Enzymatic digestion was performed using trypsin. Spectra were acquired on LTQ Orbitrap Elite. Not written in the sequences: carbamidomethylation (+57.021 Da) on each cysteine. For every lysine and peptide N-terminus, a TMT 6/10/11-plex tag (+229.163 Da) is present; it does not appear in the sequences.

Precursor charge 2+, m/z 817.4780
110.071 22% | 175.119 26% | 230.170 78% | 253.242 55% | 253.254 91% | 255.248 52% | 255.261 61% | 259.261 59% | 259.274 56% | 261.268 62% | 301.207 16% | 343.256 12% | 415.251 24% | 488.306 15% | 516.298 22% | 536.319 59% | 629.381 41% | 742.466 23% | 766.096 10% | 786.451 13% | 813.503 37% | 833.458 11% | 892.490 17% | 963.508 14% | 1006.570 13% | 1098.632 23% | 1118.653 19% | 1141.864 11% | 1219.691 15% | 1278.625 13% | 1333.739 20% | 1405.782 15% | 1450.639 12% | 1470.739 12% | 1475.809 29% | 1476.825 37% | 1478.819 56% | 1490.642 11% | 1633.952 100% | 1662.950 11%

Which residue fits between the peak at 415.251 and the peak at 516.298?
They sit 101.047 apart, and that matches threonine (T) (residue mass 101.048).

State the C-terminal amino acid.
Arginine, written R.

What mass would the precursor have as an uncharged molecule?
1632.941 Da, the result of (m/z minus 1.00728) times 2.

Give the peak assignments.
  175.119 y1+
  536.319 y4+
  892.490 y8+
  1118.653 y10+
  1333.739 y12+
  301.207 b1+
  415.251 b2+
  516.298 b3+
  629.381 b4+
  742.466 b5+
  813.503 b6+
  1098.632 b9+
  488.306 a3+
  1633.952 parent+
  230.170 intact tag

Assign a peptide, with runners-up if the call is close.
{"ANTIIALGDLTFR": "99%"}

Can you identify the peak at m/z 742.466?
For m/z 742.466, the assignment is b5+: the first 5 residues (ANTII), charge 1+.

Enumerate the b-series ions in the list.
b1, b2, b3, b4, b5, b6 and b9.